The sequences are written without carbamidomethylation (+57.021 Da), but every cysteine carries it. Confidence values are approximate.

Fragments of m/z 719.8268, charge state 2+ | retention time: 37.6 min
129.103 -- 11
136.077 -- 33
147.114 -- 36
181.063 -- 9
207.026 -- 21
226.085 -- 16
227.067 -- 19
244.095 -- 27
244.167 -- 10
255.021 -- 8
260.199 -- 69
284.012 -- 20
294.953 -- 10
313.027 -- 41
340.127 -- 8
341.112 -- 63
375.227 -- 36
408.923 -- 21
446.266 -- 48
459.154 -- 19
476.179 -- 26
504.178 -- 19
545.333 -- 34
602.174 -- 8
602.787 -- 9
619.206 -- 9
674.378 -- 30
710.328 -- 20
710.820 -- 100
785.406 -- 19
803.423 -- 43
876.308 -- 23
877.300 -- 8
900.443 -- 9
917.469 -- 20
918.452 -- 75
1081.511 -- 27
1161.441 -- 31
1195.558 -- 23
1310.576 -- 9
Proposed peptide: QDNYN(+0.98)EEVADLK
Confidence in the match: firm
Next best: nothing close
Mods: deamidation on N5 | Matched intensity: 77% | Bonds covered: 11 of 11 | From protein: Activating signal cointegrator 1 complex subunit 3 (ASCC3, Q8N3C0) | Position in protein: 19-30 | Species: Homo sapiens | Order not fixed by the main ion series: none
Fragment ions:
* 710.820 = precursor-H2O^2+
* 918.452 = y8
* 260.199 = y2
* 341.112 = b3-NH3
* 446.266 = y4
* 803.423 = y7
* 147.114 = y1
* 375.227 = y3
* 545.333 = y5
* 136.077 = Y immonium
* 1161.441 = b10-H2O
* 674.378 = y6
* 1081.511 = y9
* 244.095 = b2
* 876.308 = b7-H2O
* 1195.558 = y10
* 227.067 = b2-NH3
* 785.406 = y7-H2O
* 504.178 = b4-NH3
* 226.085 = b2-H2O
* 129.103 = y1-H2O
* 900.443 = y8-H2O
* 1310.576 = y11
* 619.206 = b5-NH3
* 340.127 = b3-H2O

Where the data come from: Sample origin: Homo sapiens. Digestion of the proteins employed trypsin. Fragmented by HCD.